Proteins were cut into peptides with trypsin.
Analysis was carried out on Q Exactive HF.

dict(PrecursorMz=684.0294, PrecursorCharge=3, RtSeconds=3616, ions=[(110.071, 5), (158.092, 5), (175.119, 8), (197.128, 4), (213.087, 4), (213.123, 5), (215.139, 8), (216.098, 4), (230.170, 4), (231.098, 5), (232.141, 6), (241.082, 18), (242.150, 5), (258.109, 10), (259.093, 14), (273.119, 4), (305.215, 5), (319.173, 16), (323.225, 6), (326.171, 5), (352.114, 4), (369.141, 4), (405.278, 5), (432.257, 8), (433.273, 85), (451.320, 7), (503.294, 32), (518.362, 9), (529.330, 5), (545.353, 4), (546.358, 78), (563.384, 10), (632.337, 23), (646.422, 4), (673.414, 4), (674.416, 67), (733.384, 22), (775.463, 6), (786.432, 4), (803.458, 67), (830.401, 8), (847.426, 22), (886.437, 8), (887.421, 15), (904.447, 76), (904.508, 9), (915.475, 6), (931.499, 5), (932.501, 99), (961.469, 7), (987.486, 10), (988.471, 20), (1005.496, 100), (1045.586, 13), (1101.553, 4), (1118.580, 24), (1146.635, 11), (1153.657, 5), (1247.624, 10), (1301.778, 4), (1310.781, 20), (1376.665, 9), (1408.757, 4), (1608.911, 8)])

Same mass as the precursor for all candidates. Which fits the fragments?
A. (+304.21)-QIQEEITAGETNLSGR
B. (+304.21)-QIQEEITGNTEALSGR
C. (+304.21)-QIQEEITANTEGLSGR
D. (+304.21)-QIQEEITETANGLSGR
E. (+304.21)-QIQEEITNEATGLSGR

It is B, (+304.21)-QIQEEITGNTEALSGR.

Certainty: 99%
Peaks accounted for: y1-NH3 158.09, y1 175.12, IT-H2O internal 197.13, TE-H2O internal 213.09, IT internal 215.14, NT internal 216.10, TE internal 231.10, y2 232.14, EE-H2O internal 241.08, IQ internal 242.15, QE internal 258.11, EE internal 259.09, TGN internal 273.12, whole tag 305.22, y3 319.17, a1 405.28, y4 432.26, b1 433.27, y5 503.29, a2 518.36, b2-NH3 529.33, b2 546.36, y6 632.34, a3 646.42, b3 674.42, y7 733.38, a4 775.46, b4-NH3 786.43, b4 803.46, y8-NH3 830.40, y8 847.43, y9-H2O 886.44, y9-NH3 887.42, y9 904.45, a5 904.51, b5-NH3 915.48, b5 932.50, y10-H2O 987.49, y10-NH3 988.47, y10 1005.50, b6 1045.59, y11-NH3 1101.55, y11 1118.58, b7 1146.64, y12 1247.62, y13 1376.67